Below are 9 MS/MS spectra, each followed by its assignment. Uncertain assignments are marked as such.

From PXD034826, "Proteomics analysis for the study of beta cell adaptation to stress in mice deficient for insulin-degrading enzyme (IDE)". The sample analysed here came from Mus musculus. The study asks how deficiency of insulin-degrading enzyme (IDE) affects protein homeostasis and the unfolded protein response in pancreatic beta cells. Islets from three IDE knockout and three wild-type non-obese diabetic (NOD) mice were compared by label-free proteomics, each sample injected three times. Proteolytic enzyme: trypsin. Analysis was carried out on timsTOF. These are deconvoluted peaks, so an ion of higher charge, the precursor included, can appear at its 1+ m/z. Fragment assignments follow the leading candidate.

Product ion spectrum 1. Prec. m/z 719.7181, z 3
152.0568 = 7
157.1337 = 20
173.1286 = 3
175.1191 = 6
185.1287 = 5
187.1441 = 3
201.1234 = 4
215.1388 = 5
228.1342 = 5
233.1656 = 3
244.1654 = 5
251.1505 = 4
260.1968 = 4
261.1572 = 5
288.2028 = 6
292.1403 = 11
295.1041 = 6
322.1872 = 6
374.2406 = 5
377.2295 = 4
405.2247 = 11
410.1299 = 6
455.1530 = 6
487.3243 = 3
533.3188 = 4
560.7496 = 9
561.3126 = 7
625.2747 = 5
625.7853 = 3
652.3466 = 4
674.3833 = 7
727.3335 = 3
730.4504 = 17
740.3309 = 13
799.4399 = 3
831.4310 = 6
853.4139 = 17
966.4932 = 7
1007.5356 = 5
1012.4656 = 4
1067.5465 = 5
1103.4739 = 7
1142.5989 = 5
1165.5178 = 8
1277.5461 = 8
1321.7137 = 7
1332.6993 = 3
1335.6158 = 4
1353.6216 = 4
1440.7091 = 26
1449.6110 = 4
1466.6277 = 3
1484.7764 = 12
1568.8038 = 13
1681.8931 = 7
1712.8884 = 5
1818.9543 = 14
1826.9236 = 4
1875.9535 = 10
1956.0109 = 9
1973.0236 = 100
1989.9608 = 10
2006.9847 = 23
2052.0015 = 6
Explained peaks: none
Putative IDs: none found

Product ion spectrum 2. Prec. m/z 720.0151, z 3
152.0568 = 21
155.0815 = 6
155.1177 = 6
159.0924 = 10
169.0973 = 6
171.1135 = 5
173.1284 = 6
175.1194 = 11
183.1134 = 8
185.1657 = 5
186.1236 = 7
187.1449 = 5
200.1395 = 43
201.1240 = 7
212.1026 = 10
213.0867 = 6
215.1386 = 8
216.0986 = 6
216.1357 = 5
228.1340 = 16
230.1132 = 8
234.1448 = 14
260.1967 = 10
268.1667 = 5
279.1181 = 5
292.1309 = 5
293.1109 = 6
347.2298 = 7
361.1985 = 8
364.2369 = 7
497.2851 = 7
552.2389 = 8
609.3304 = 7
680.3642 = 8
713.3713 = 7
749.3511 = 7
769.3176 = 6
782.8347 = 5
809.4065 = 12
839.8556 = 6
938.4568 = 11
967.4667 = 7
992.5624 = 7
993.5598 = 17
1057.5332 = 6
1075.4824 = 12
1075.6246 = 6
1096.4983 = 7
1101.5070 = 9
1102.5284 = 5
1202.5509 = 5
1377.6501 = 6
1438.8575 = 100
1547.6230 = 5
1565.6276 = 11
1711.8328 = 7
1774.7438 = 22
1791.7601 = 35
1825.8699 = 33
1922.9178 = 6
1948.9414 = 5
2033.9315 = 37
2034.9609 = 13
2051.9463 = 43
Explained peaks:
mz,ion
216.1357,y2-18
234.1448,y2
347.2298,y3
609.3304,y5
680.3642,y6
809.4065,y7
938.4568,y8
1057.5332,b10
1101.5070,y9
Putative IDs:
  KQTIENSQGAYQ(deam)EAFDISK (strong, 90%)
Formula: C93H144N24O35

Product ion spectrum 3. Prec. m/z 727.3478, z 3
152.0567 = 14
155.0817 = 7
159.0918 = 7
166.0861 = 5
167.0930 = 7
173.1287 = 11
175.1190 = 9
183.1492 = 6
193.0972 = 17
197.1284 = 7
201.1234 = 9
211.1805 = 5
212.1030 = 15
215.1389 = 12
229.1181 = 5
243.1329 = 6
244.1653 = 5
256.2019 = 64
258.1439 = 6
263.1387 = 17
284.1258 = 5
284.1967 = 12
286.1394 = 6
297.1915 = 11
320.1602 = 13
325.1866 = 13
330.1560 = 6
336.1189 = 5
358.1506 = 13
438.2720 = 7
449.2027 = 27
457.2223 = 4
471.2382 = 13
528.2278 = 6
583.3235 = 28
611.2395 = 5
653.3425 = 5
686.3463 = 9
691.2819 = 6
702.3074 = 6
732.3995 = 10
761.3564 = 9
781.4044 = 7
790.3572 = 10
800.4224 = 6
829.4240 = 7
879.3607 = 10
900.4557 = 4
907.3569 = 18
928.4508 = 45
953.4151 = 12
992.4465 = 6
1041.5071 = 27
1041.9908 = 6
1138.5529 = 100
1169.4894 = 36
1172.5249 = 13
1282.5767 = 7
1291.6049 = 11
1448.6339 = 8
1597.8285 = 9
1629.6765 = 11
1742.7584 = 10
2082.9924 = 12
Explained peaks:
mz,ion
155.0817,b2
175.1190,y1
212.1030,b3
297.1915,a4
325.1866,b4
438.2720,b5
732.3995,y7
1041.9908,y20^2
1172.5249,b12
1448.6339,b14
1629.6765,y15
1742.7584,y16
2082.9924,y20
Putative IDs:
  PGGLLLGDEAPNFEANTTIGR with a calcium ion in place of two protons (+37.947 Da) (unlocalised) (weak, 40%)

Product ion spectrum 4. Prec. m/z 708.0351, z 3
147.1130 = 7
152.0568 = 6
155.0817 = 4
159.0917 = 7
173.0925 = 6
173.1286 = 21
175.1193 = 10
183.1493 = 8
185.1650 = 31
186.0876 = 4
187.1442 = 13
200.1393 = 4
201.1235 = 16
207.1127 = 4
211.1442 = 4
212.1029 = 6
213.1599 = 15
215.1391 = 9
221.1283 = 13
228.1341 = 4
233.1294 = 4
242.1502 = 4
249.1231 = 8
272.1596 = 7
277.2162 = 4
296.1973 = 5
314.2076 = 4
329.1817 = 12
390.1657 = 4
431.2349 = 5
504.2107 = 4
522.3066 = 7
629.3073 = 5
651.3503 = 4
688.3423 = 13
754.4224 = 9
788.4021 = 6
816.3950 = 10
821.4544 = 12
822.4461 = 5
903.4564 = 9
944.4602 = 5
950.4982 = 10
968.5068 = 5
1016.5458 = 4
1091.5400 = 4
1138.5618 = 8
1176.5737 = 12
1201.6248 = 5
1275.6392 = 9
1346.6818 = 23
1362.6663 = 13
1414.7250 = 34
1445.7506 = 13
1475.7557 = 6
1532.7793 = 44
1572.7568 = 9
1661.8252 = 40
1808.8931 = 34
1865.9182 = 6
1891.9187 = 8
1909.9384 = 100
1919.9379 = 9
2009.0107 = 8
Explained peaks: none
Putative IDs: no peptide assigned

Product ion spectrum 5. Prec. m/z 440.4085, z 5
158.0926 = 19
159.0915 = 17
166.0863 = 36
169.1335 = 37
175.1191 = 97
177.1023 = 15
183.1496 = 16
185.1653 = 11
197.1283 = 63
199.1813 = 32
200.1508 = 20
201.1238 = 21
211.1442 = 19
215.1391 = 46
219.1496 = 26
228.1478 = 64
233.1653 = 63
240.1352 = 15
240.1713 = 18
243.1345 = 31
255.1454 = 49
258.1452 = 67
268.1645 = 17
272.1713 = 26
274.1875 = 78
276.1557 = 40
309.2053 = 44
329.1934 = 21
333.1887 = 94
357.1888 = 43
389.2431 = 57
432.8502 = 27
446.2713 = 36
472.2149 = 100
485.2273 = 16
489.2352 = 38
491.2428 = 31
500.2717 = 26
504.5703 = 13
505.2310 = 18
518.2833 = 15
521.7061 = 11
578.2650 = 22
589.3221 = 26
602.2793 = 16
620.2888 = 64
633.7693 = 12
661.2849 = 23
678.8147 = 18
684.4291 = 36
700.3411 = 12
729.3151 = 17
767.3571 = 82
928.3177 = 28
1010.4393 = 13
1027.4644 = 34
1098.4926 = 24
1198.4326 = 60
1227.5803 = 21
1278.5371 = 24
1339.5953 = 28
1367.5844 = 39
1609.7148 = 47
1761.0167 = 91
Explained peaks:
mz,ion
200.1508,a2
228.1478,b2
258.1452,y2-18
276.1557,y2
329.1934,a3
357.1888,b3
389.2431,y3
472.2149,b4
500.2717,y4-18
505.2310,y9-18^2
518.2833,y4
589.3221,y5
678.8147,y12^2
729.3151,b6
1010.4393,y9-17
1027.4644,y9
1227.5803,y11
1339.5953,y12-17
1609.7148,b14
Putative IDs:
  RAEDQELESLSAIEAELEK plus a calcium ion in place of two protons (+37.947 Da), site not determined (strong, 90%)

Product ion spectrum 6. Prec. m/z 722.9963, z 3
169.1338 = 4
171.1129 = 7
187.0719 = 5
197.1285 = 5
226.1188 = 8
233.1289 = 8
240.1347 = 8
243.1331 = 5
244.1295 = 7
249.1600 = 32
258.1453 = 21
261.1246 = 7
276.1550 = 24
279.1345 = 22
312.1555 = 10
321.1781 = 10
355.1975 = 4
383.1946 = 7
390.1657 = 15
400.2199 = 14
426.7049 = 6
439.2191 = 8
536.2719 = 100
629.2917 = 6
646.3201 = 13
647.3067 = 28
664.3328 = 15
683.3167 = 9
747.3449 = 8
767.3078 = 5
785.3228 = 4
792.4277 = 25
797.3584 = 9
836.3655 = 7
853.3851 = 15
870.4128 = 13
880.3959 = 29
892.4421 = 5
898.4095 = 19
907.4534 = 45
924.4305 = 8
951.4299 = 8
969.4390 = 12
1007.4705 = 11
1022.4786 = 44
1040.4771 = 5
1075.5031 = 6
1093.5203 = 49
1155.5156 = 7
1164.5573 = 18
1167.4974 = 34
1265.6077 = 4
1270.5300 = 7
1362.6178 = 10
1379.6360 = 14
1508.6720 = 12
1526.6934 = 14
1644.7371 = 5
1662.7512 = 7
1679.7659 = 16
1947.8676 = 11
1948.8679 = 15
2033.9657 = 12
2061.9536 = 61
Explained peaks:
mz,ion
171.1129,b2
187.0719,int. GE
226.1188,int. QP
233.1289,int. PY-28
244.1295,int. DK
258.1453,y2-18
261.1246,int. PY
276.1550,y2
390.1657,int. PYE
439.2191,y3
536.2719,y4
646.3201,y5-18
647.3067,y5-17
664.3328,y5
747.3449,y13^2
792.4277,y6
907.4534,y7
1022.4786,y8
1075.5031,y9-18
1093.5203,y9
1164.5573,y10
1265.6077,y11
1362.6178,y12-17
1379.6360,y12
1662.7512,y14-17
1679.7659,y14
Putative IDs:
  LGEM(cam)WNNTAADDKQPYEK (very weak, 35%)
  (cam)-LGEMWNNTAADDKQPYEK (very weak, 25%)
  LGE(cam)MWNNTAADDKQPYEK (very weak, 10%)

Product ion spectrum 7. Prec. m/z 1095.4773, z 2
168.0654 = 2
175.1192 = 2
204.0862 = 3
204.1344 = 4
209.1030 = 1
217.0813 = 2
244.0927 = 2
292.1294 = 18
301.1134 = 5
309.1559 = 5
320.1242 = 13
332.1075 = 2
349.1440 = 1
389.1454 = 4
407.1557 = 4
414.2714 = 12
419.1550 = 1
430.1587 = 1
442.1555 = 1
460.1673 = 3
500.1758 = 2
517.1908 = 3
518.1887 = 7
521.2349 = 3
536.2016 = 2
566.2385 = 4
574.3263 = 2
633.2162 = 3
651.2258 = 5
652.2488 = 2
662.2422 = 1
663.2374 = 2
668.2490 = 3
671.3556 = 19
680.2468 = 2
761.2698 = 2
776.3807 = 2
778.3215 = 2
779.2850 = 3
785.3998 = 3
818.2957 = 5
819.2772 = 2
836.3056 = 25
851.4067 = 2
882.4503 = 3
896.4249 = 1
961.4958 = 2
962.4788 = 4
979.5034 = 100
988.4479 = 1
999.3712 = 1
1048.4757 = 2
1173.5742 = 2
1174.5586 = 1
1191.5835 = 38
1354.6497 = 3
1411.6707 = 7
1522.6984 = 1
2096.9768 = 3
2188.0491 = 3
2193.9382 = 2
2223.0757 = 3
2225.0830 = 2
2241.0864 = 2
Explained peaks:
mz,ion
204.1344,y2
217.0813,int. SE
244.0927,int. DQ
292.1294,a2
301.1134,int. DQG
309.1559,int. PPN
320.1242,b2
332.1075,int. SED
389.1454,b3-18
407.1557,b3
414.2714,y4
430.1587,int. EDQG
460.1673,int. SEDQ
518.1887,b4-18
521.2349,int. PDPPN
536.2016,b4
566.2385,int. PPNPC(cam)
633.2162,b5-18
651.2258,b5
671.3556,y6
761.2698,b6-18
779.2850,b6
785.3998,y7
818.2957,b7-18
819.2772,b7-17
836.3056,b7
882.4503,y8
962.4788,y9-17
979.5034,y9
999.3712,b8
1173.5742,y11-18
1174.5586,y11-17
1191.5835,y11
1354.6497,y12
1411.6707,y13
1522.6984,y14-17
Putative IDs:
  (cam)-DFSEDQGYPDPPNPC(cam)PLGK (moderate, 70%)

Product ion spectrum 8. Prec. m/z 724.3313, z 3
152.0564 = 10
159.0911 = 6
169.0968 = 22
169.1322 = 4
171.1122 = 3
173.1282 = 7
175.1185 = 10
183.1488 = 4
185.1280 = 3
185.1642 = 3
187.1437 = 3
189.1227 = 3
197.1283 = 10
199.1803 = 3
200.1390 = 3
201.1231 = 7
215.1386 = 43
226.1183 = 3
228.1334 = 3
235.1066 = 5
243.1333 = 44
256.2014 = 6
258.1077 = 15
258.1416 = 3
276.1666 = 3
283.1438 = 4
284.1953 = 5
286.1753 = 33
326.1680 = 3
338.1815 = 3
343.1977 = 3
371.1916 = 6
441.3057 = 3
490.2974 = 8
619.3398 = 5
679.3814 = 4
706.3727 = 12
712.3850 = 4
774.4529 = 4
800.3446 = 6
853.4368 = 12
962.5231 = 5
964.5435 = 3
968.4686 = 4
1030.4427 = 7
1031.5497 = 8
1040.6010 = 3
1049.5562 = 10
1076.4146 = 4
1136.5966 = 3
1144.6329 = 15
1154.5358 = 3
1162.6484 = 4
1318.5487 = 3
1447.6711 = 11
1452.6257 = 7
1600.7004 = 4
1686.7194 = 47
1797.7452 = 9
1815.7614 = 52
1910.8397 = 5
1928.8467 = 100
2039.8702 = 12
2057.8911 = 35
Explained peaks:
mz,ion
175.1185,y1
215.1386,a2
235.1066,int. SF
243.1333,b2
276.1666,y2
490.2974,y4
619.3398,y5
706.3727,y6
800.3446,y13^2
853.4368,y7
968.4686,y8
1154.5358,y10
1318.5487,b11
1452.6257,y12
1686.7194,y14
1797.7452,y15-18
1815.7614,y15
1910.8397,y16-18
1928.8467,y16
2039.8702,y17-18
2057.8911,y17
Putative IDs:
  IEIESFFEGEDFSETLTR with a sodium ion in place of a proton (+21.982 Da) (unlocalised) (strong, 90%)

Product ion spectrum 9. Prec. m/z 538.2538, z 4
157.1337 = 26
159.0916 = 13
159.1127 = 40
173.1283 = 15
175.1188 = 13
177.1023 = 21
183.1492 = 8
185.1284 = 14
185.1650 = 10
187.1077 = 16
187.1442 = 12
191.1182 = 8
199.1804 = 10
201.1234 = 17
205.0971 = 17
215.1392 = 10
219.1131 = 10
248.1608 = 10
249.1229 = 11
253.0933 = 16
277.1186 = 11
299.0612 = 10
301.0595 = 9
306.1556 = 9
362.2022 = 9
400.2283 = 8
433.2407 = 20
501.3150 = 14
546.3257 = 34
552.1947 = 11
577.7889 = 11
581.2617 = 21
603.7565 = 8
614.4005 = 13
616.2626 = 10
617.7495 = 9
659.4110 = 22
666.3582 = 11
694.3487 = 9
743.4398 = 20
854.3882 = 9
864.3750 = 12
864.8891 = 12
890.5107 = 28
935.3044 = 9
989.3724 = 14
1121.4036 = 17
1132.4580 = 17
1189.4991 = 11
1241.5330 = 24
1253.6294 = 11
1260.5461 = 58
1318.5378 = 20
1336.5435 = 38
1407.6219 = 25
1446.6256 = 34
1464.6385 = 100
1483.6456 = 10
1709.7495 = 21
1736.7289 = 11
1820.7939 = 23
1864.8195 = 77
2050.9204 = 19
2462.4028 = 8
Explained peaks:
mz,ion
159.1127,a2
187.1077,b2
248.1608,y2
362.2022,y3
433.2407,y4
546.3257,y5
552.1947,b10-18^2
617.7495,b11^2
935.3044,b8
1121.4036,b10
1709.7495,y15-18
1864.8195,y16
2050.9204,y18
Putative IDs:
  VSVHDEDDVSLIQELANTK with a calcium ion in place of two protons (+37.947 Da); the site is not settled (strong, 90%)